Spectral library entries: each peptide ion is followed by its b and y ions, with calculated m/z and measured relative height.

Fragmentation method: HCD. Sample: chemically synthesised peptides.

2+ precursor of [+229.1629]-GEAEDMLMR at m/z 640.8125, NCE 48
175.12 (64%) (y1)
287.19 (10%) (b1)
306.16 (9%) (y2)
333.16 (1%) (y5^2)
416.23 (23%) (b2)
419.24 (5%) (y3)
487.27 (17%) (b3)
550.28 (35%) (y4)
616.31 (18%) (b4)
665.31 (6%) (y5)
731.34 (100%) (b5)
862.38 (11%) (b6)
865.39 (4%) (y7)
975.47 (1%) (b7)

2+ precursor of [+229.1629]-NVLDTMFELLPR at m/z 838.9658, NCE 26
175.12 (3%) (y1)
272.17 (21%) (y2)
344.21 (28%) (b1)
385.26 (12%) (y3)
443.28 (33%) (b2)
498.34 (47%) (y4)
556.37 (20%) (b3)
627.38 (4%) (y5)
671.39 (100%) (b4)
772.44 (10%) (b5)
774.45 (10%) (y6)
903.48 (14%) (b6)
905.49 (6%) (y7)
1006.54 (82%) (y8)
1050.55 (6%) (b7)
1121.57 (22%) (y9)
1179.59 (37%) (b8)
1234.65 (32%) (y10)
1292.68 (17%) (b9)
1333.72 (12%) (y11)
1405.76 (20%) (b10)

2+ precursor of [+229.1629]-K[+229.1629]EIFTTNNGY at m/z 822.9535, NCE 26
182.08 (1%) (y1)
239.10 (3%) (y2)
353.15 (5%) (y3)
467.19 (3%) (y4)
539.34 (18%) (b5^2)
568.24 (4%) (y5)
587.43 (7%) (b1)
589.86 (21%) (b6^2)
646.88 (54%) (b7^2)
669.28 (5%) (y6)
703.91 (100%) (b8^2)
716.47 (13%) (b2)
732.42 (83%) (b9^2)
816.35 (4%) (y7)
829.55 (23%) (b3)
929.44 (2%) (y8)
976.62 (21%) (b4)
1077.67 (17%) (b5)
1178.72 (11%) (b6)
1292.76 (13%) (b7)
1406.80 (1%) (b8)

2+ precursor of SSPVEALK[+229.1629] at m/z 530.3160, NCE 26
272.12 (3%) (b3)
371.19 (4%) (b4)
376.28 (20%) (y1)
443.28 (100%) (y6^2)
486.80 (3%) (y7^2)
489.36 (17%) (y2)
500.24 (3%) (b5)
560.40 (23%) (y3)
571.27 (3%) (b6)
689.44 (34%) (y4)
788.51 (5%) (y5)
885.56 (2%) (y6)

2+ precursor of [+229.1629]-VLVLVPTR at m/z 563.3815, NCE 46
175.12 (61%) (y1)
276.17 (2%) (y2)
329.24 (52%) (b1)
373.22 (30%) (y3)
442.32 (74%) (b2)
472.29 (9%) (y4)
541.39 (100%) (b3)
585.37 (11%) (y5)
654.48 (48%) (b4)
684.44 (9%) (y6)
753.54 (7%) (b5)
797.52 (16%) (y7)

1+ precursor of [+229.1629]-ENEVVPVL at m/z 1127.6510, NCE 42
231.17 (1%) (y2)
328.22 (2%) (y3)
359.21 (20%) (b1)
473.26 (28%) (b2)
602.30 (100%) (b3)
701.37 (19%) (b4)
800.44 (3%) (b5)

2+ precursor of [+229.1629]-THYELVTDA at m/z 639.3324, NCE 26
205.08 (5%) (y2)
306.13 (12%) (y3)
380.70 (42%) (b4^2)
405.20 (2%) (y4)
437.24 (100%) (b5^2)
468.28 (6%) (b2)
486.77 (28%) (b6^2)
537.30 (13%) (b7^2)
594.81 (27%) (b8^2)
631.34 (6%) (b3)
760.38 (21%) (b4)
873.47 (27%) (b5)
972.54 (30%) (b6)
1073.58 (3%) (b7)

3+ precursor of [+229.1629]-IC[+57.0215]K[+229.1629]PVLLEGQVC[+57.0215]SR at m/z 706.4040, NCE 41
175.12 (72%) (y1)
262.15 (19%) (y2)
343.25 (80%) (b1)
422.18 (17%) (y3)
430.78 (68%) (b3^2)
479.30 (17%) (b4^2)
503.28 (42%) (b2)
528.84 (100%) (b5^2)
585.38 (91%) (b6^2)
641.92 (38%) (b7^2)
706.33 (78%) (y6)
706.44 (35%) (b8^2)
734.95 (19%) (b9^2)
798.98 (13%) (b10^2)
807.96 (7%) (y12^2)
835.37 (42%) (y7)
848.52 (2%) (b11^2)
860.54 (8%) (b3)
887.98 (8%) (y13^2)
948.46 (46%) (y8)
1056.66 (4%) (b5)
1061.54 (33%) (y9)
1160.61 (12%) (y10)
1169.75 (3%) (b6)
1257.66 (81%) (y11)

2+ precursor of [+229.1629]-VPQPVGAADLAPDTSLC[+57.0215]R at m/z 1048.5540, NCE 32
175.12 (5%) (y1)
329.24 (100%) (b1)
335.15 (2%) (y2)
426.29 (3%) (b2)
448.23 (1%) (y3)
535.27 (2%) (y4)
554.35 (21%) (b3)
636.31 (35%) (y5)
750.47 (5%) (b5)
771.88 (18%) (y15^2)
807.49 (2%) (b6)
848.39 (18%) (y7)
878.53 (3%) (b7)
884.44 (20%) (y17^2)
919.43 (9%) (y8)
949.57 (2%) (b8)
1032.51 (23%) (y9)
1064.59 (9%) (b9)
1147.54 (4%) (y10)
1177.68 (2%) (b10)
1218.58 (5%) (y11)
1248.71 (5%) (b11)
1289.62 (2%) (y12)
1346.64 (9%) (y13)
1445.71 (1%) (y14)
1460.79 (4%) (b13)
1542.76 (11%) (y15)
1767.87 (13%) (y17)

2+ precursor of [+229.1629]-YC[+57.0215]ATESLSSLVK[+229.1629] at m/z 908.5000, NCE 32
376.28 (100%) (y1)
393.23 (43%) (b1)
475.34 (34%) (y2)
553.26 (27%) (b2)
588.43 (16%) (y3)
624.30 (25%) (b3)
675.46 (17%) (y4)
725.35 (22%) (b4)
762.49 (40%) (y5)
854.39 (38%) (b5)
875.58 (11%) (y6)
941.42 (29%) (b6)
962.61 (35%) (y7)
1054.51 (24%) (b7)
1091.65 (16%) (y8)
1141.54 (19%) (b8)
1192.70 (24%) (y9)
1228.57 (19%) (b9)
1263.74 (18%) (y10)
1341.66 (18%) (b10)
1423.77 (31%) (y11)
1440.72 (33%) (b11)

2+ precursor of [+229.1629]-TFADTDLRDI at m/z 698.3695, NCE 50
132.10 (4%) (y1)
247.13 (7%) (y2)
331.22 (43%) (b1)
403.23 (100%) (y3)
478.29 (28%) (b2)
516.31 (48%) (y4)
549.32 (17%) (b3)
631.34 (1%) (y5)
664.35 (36%) (b4)
732.39 (4%) (y6)
765.40 (3%) (b5)
880.42 (15%) (b6)

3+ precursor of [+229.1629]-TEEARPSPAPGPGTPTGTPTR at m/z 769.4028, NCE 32
175.12 (34%) (y1)
276.17 (1%) (y2)
331.22 (9%) (b1)
365.20 (6%) (y7^2)
373.22 (10%) (y3)
408.72 (43%) (b5^2)
415.72 (2%) (y8^2)
457.25 (4%) (b6^2)
460.26 (18%) (b2)
474.27 (2%) (y4)
492.76 (14%) (y10^2)
500.77 (14%) (b7^2)
521.27 (3%) (y11^2)
531.29 (5%) (y5)
549.29 (2%) (b8^2)
569.80 (57%) (y12^2)
584.81 (49%) (b9^2)
589.30 (55%) (b3)
632.34 (5%) (y6)
633.34 (9%) (b10^2)
653.84 (7%) (y14^2)
660.34 (8%) (b4)
661.85 (23%) (b11^2)
697.36 (2%) (y15^2)
710.38 (3%) (b12^2)
729.39 (44%) (y7)
738.89 (11%) (b13^2)
745.88 (6%) (y16^2)
789.41 (54%) (b14^2)
816.44 (6%) (b5)
823.93 (4%) (y17^2)
830.44 (6%) (y8)
837.94 (6%) (b15^2)
859.45 (100%) (y18^2)
887.46 (6%) (y9)
888.46 (15%) (b16^2)
916.97 (16%) (b17^2)
923.97 (21%) (y19^2)
967.49 (54%) (b18^2)
984.51 (20%) (y10)
988.50 (20%) (y20^2)
1041.53 (14%) (y11)
1066.54 (33%) (b20^2)
1138.59 (46%) (y12)
1168.62 (14%) (b9)
1209.62 (4%) (y13)
1306.68 (13%) (y14)
1322.69 (3%) (b11)
1490.76 (16%) (y16)
1577.81 (1%) (b14)

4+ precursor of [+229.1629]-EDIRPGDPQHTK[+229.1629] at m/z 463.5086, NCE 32
307.69 (21%) (y3^2)
359.21 (3%) (b1)
371.72 (2%) (y4^2)
372.22 (6%) (b4^2)
376.28 (20%) (y1)
420.25 (38%) (y5^2)
420.74 (14%) (b5^2)
449.25 (2%) (b6^2)
458.90 (1%) (b10^3)
459.93 (34%) (y10^3)
474.24 (91%) (b2)
477.32 (44%) (y2)
492.59 (2%) (b11^3)
506.27 (4%) (y7^2)
506.77 (100%) (b7^2)
554.80 (8%) (y8^2)
555.29 (7%) (b8^2)
587.32 (2%) (b3)
614.38 (20%) (y3)
619.32 (37%) (b9^2)
687.85 (1%) (b10^2)